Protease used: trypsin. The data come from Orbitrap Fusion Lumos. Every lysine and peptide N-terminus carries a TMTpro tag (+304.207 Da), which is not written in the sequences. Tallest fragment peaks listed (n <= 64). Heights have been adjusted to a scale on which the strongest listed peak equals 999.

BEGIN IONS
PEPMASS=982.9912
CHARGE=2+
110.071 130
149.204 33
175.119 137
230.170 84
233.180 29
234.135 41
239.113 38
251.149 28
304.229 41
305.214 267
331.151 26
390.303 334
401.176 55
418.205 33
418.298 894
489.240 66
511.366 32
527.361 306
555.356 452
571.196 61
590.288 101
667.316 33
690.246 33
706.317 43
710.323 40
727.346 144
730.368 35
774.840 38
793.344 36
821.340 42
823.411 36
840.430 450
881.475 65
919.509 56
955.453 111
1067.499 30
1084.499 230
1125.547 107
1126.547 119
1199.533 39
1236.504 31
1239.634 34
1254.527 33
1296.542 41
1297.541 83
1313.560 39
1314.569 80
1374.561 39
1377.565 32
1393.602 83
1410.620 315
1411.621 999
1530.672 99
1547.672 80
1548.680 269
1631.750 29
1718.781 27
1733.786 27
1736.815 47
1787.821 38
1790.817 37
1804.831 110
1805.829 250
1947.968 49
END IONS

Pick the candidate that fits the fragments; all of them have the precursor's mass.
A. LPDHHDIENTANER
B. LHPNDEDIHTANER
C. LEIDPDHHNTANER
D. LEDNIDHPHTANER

Option B. How many b and y ions match? 6 for A, 16 for B, 6 for C and 7 for D.

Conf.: high
Annotated peaks: 418.298: b1, 555.356: b2, 840.430: y7, 390.303: a1, 1410.620: y12, 527.361: a2, 305.214: tag ion, 1084.499: y9, 727.346: y6, 175.119: y1, 110.071: immonium H, 1126.547: b7 iso1, 955.453: y8, 1125.547: b7, 590.288: y5, 1393.602: y12-NH3, 1547.672: y13, 489.240: y4, 881.475: b5, 571.196: int PNDED, 401.176: y3-NH3, 1296.542: y11-NH3, 710.323: y6-NH3, 1199.533: y10, 1313.560: y11, 239.113: int HT, 823.411: y7-NH3, 418.205: y3, 251.149: int IH